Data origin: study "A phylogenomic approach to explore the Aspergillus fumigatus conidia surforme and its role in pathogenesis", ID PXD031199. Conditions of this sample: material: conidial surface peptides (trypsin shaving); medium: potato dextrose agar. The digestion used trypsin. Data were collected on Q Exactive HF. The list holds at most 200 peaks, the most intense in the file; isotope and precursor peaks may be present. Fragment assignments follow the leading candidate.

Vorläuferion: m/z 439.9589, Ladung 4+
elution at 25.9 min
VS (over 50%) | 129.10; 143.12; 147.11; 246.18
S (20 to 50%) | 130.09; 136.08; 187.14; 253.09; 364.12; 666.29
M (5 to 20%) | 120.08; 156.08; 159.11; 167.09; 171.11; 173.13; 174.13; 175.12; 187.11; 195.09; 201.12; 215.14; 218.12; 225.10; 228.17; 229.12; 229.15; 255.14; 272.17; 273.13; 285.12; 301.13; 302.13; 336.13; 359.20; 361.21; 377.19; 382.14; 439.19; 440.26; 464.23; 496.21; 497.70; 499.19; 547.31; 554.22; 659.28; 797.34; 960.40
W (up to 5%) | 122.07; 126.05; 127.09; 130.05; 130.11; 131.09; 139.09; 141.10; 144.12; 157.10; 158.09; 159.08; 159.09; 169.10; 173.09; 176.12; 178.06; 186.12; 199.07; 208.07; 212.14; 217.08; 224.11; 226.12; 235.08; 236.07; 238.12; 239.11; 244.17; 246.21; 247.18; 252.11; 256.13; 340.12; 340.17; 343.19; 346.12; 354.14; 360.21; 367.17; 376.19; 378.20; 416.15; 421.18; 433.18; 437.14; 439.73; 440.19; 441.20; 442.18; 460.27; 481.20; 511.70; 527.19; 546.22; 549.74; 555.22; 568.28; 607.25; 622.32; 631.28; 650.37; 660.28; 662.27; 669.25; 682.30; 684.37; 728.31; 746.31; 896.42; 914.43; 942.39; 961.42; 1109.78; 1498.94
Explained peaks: 129.10: y1-H2O; 130.09: y1-NH3; 130.11: y1-H2O isotope; 131.09: y1-NH3 isotope; 136.08: imm. Y; 143.12: a2; 144.12: a2 isotope; 147.11: y1; 171.11: b2; 228.17: y2-H2O; 229.15: y2-NH3; 246.18: y2; 247.18: y2 isotope; 302.13: internal SVD; 340.12: internal DHS; 361.21: y3; 364.12: internal EDH-H2O; 382.14: internal EDH; 416.15: internal DHY; 433.18: b11^3+; 439.19: internal DHSV; 460.27: y4; 481.20: internal VEDH; 496.21: internal KDDH; 547.31: y5; 684.37: y6; 797.34: b14-NH3^2+; 896.42: y8-H2O; 914.43: y8
Possible sequences:
* AVEDHYKDDHSVDVK (prob. 99%)
Modified residues: none | Elemental formula: C75H113N21O28 | Calculated monoisotopic mass: 1755.8064 Da | Share of listed intensity explained: 48% | Cleavages seen: 8 of 14 | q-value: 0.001 | Termini: one end was not made by the enzyme | Residues the ladder does not order: A1-V2, E3-K7